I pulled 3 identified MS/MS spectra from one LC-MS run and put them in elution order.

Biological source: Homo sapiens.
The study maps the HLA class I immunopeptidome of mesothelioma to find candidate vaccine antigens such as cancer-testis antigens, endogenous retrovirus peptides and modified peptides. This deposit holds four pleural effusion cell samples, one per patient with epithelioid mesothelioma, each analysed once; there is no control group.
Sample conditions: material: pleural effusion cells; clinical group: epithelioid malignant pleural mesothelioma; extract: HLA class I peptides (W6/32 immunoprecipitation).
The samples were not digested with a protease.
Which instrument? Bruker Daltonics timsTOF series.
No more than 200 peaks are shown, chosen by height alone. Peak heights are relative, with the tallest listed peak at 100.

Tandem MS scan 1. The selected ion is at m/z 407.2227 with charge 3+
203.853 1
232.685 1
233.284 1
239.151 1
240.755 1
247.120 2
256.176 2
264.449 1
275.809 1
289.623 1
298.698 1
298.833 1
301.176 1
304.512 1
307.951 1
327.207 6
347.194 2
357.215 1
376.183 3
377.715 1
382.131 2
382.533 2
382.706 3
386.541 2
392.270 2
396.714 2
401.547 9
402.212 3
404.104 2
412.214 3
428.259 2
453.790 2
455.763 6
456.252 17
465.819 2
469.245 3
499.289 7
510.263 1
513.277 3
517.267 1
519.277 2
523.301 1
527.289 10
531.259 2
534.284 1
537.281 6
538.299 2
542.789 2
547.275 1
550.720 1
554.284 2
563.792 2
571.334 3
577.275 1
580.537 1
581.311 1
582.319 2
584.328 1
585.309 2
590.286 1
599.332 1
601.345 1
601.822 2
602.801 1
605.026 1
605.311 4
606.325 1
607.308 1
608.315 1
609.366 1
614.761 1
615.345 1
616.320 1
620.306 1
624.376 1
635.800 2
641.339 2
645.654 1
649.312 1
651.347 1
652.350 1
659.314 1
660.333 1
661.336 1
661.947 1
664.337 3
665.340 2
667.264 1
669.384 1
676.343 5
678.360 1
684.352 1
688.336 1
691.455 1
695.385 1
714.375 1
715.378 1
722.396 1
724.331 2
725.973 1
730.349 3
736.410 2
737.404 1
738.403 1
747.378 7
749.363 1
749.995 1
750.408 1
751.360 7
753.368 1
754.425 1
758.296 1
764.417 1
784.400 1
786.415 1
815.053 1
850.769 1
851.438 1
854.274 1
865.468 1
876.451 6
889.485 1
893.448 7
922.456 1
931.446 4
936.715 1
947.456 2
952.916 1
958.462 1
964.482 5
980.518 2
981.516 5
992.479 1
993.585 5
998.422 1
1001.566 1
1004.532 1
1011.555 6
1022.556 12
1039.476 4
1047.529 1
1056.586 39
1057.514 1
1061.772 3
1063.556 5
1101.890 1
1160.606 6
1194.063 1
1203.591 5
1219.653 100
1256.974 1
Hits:
- RVAEAARRQY (confidence 99%)
Modified residues: none
Error: -9.7 ppm
Bonds covered: 7 of 9
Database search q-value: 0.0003
Fragment ions:
b(2)-NH3: 239.151
b(2): 256.176
b(3): 327.207
y(5)++: 347.194
b(7)++: 377.715
y(6)++: 382.706
parent-NH3+++: 401.547
a(4): 428.259
b(8)++: 455.763
b(4): 456.252
a(5): 499.289
b(5)-NH3: 510.263
b(5): 527.289
b(6)-NH3: 581.311
y(4)-NH3: 605.311
y(4)-NH3 isotope: 606.325
y(5)-NH3: 676.343
b(7)-H2O: 736.410
b(7)-NH3: 737.404
y(6)-NH3: 747.378
b(7): 754.425
y(6): 764.417
y(7): 893.448
y(8)-NH3: 947.456
y(8): 964.482
y(9): 1063.556
parent: 1219.653

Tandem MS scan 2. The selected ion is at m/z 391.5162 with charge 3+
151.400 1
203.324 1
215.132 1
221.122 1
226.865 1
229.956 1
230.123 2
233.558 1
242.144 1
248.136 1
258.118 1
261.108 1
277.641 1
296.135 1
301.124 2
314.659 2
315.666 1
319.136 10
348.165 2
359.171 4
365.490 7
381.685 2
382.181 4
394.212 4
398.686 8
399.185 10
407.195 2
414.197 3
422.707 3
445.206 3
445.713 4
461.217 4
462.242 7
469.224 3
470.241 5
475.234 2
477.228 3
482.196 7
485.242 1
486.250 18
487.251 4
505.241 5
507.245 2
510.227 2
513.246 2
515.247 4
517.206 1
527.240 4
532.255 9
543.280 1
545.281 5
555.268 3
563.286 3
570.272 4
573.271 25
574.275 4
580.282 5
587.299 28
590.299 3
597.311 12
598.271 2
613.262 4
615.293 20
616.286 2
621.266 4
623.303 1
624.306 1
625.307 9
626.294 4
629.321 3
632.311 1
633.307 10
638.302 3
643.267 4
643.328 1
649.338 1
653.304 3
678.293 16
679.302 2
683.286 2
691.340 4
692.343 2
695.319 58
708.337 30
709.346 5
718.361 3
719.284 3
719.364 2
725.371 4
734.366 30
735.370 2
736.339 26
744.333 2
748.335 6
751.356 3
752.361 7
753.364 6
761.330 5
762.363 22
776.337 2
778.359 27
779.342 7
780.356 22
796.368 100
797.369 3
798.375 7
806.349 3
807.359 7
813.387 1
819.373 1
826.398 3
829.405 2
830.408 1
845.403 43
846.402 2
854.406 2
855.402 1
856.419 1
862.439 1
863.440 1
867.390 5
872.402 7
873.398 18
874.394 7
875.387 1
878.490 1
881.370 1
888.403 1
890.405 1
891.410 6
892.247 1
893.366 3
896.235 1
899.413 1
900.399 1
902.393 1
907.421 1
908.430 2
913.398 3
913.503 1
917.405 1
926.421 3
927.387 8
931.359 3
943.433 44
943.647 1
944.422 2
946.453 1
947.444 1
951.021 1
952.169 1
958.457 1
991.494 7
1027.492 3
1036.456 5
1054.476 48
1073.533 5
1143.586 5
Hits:
- TQFTGRYHY (confidence 99%)
Modified residues: none
Error: -12.2 ppm
Bonds covered: 6 of 8
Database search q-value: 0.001
Fragment ions:
y(2)-H2O: 301.124
y(2): 319.136
y(5)++: 348.165
b(3)-H2O: 359.171
y(6)++: 398.686
int. FTGR: 462.242
y(3): 482.196
y(8)-H2O++: 527.240
y(4)-NH3: 621.266
y(4): 638.302
y(5)-NH3: 678.293
y(5)-NH3 isotope: 679.302
b(6): 691.340
b(6) isotope: 692.343
y(5): 695.319
y(6)-H2O: 778.359
y(6)-NH3: 779.342
y(6): 796.368
y(6) isotope: 797.369
b(7): 854.406
b(7) isotope: 855.402
b(7) 2nd isotope: 856.419
y(7)-NH3: 926.421
y(7): 943.433
y(7) isotope: 944.422
y(8)-NH3: 1054.476

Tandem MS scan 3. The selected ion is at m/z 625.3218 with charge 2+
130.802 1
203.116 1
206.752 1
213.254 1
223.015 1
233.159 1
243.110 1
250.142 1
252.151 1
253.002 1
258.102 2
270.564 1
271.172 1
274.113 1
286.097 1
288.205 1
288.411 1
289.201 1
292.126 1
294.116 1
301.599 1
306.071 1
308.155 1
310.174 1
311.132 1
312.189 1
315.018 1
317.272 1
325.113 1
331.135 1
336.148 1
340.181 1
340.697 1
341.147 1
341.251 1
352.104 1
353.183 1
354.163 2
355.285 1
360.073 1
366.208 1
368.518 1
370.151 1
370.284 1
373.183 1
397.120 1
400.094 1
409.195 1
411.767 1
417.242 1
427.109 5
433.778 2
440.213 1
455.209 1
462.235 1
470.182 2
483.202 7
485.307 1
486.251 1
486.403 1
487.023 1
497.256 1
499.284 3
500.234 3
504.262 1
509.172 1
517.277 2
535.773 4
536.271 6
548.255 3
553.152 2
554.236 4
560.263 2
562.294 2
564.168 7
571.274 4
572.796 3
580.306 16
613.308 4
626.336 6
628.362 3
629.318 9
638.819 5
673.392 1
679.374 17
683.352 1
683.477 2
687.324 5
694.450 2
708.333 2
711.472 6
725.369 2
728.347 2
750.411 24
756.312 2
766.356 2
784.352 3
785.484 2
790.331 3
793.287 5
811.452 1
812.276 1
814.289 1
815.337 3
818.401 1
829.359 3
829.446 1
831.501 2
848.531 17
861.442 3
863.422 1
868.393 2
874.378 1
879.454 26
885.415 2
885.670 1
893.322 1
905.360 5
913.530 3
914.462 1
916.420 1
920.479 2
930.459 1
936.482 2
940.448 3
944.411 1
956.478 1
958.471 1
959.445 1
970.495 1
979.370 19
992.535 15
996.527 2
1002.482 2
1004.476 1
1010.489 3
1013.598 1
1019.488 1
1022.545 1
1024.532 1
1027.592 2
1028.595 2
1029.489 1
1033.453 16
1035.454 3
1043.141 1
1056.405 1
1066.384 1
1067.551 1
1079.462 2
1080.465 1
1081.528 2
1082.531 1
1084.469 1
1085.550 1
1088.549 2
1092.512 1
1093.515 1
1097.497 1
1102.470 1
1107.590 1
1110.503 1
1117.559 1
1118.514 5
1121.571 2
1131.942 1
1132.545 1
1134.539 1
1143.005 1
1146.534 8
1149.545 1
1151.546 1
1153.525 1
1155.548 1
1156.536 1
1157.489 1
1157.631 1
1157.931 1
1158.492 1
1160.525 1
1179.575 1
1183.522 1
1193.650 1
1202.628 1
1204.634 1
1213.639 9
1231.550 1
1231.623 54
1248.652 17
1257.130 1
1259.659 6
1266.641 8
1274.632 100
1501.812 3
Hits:
- QELEAVYERL (confidence 99%)
Modified residues: none
Error: -4.8 ppm
Bonds covered: 8 of 9
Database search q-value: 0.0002
Fragment ions:
y(2)-NH3: 271.172
y(2): 288.205
b(3)-H2O: 353.183
b(3)-NH3: 354.163
y(3): 417.242
b(4)-NH3: 483.202
b(4): 500.234
b(5)-NH3: 554.236
y(4)-H2O: 562.294
b(5): 571.274
y(4): 580.306
y(5): 679.374
y(6): 750.411
y(7)-H2O: 861.442
y(7): 879.454
y(8): 992.535
y(9): 1121.571